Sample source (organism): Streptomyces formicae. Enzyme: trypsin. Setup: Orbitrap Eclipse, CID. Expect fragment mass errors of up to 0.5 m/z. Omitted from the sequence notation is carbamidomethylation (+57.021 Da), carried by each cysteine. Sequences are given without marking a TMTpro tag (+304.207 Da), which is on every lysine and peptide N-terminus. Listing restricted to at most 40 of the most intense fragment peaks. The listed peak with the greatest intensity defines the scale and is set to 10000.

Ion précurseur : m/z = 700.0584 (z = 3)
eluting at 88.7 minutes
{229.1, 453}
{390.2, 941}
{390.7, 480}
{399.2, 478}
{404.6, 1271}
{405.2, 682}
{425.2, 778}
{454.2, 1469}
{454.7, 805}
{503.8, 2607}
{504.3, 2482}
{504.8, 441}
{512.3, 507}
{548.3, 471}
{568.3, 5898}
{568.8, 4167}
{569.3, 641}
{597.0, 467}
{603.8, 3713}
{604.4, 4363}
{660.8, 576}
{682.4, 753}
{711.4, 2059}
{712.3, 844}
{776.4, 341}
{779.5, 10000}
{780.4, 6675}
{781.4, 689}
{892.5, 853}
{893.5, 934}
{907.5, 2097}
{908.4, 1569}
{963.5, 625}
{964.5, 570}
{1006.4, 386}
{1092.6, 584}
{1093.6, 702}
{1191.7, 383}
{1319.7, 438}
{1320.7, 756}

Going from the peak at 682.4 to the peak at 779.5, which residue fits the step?
Observed 97.1, residue mass 97.1, matched to proline (P).

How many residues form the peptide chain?
It has 17 residues.

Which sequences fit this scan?
GADYPVVEALPGILSHR (0.99)

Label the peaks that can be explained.
399.2 y3 +SHR
512.3 y4 +L
682.4 y6 +GI
779.5 y7 +P
390.2 y7 2+
892.5 y8 +L
963.5 y9 +A
1092.6 y10 +E
1191.7 y11 +V
776.4 y14 2+ +YPV
548.3 b3 +GAD
711.4 b4 +Y
404.6 b5 2+ +P
907.5 b6 +V
454.2 b6 2+
1006.4 b7 +V
503.8 b7 2+
568.3 b8 2+ +E
603.8 b9 2+ +A
1319.7 b10 +L
660.8 b10 2+
405.2 a2
712.3 b4 isotope
908.4 b6 isotope